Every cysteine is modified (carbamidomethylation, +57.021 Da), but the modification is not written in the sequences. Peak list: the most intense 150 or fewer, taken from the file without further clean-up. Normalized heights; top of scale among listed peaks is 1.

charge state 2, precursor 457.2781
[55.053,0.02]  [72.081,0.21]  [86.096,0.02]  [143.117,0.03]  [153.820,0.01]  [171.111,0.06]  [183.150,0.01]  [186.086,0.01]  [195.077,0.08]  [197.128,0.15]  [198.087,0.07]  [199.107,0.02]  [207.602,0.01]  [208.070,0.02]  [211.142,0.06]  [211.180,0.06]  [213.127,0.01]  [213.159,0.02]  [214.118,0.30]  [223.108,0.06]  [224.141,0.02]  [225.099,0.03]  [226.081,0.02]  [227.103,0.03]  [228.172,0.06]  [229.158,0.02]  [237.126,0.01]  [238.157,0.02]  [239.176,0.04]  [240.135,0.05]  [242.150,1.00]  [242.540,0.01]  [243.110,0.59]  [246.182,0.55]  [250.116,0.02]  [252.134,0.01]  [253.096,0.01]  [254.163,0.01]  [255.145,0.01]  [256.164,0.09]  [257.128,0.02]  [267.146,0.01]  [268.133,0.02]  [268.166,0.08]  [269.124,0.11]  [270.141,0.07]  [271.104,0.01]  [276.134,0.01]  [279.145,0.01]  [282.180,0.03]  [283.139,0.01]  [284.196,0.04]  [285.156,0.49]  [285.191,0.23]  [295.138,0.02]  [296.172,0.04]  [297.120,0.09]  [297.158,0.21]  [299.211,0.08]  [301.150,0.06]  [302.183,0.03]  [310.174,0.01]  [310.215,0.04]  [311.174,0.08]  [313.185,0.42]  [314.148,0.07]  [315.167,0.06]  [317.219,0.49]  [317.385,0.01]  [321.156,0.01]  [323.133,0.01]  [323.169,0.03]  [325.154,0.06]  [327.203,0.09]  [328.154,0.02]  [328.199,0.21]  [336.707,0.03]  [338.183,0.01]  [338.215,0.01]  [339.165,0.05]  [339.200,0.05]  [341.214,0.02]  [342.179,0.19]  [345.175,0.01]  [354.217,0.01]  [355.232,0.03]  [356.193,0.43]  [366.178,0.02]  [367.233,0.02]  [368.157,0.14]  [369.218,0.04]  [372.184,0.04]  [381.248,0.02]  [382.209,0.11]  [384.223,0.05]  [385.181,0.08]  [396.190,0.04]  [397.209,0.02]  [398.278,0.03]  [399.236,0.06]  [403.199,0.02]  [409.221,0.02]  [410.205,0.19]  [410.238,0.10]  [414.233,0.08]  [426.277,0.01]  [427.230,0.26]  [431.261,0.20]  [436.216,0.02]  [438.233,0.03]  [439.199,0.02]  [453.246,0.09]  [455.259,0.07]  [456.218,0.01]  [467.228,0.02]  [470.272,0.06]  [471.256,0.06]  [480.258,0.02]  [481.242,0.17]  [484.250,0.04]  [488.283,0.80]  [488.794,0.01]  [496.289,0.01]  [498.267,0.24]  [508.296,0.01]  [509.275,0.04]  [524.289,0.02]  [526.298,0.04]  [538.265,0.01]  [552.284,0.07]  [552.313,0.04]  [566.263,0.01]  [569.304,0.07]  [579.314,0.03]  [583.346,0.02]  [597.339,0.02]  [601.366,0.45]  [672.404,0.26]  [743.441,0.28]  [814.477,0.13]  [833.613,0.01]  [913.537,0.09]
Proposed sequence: VAAALGNAVK
ID confidence: high
PTMs: none; Elemental formula: C40H72N12O12; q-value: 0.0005; Residues whose order the peaks leave open: V9-K10
Peak annotations:
| m/z | ion |
|---|---|
| 72.081 | Imm-V |
| 86.096 | Imm-L/I |
| 143.117 | a2 |
| 171.111 | b2 |
| 186.086 | int(NA) |
| 214.118 | int(AAA) |
| 224.141 | b3-H2O |
| 228.172 | y2-H2O |
| 229.158 | y2-NH3 |
| 242.150 | b3 |
| 243.110 | int(GNA) |
| 246.182 | y2 |
| 256.164 | int(AAL) |
| 285.156 | int(LGN) |
| 285.191 | a4 |
| 313.185 | b4 |
| 317.219 | y3 |
| 327.203 | int(AAAL) |
| 336.707 | y7^2 |
| 342.179 | int(GNAV) |
| 356.193 | int(ALGN) |
| 398.278 | a5 |
| 399.236 | y9-NH3^2 |
| 414.233 | y4-NH3 |
| 426.277 | b5 |
| 431.261 | y4 |
| 471.256 | y5-NH3 |
| 488.283 | y5 |
| 597.339 | b7 |
| 601.366 | y6 |
| 672.404 | y7 |
| 743.441 | y8 |
| 814.477 | y9 |

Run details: Conditions of this sample: extract: tryptic peptide digest. Enzymatic digestion was performed using trypsin. Instrument | timsTOF HT.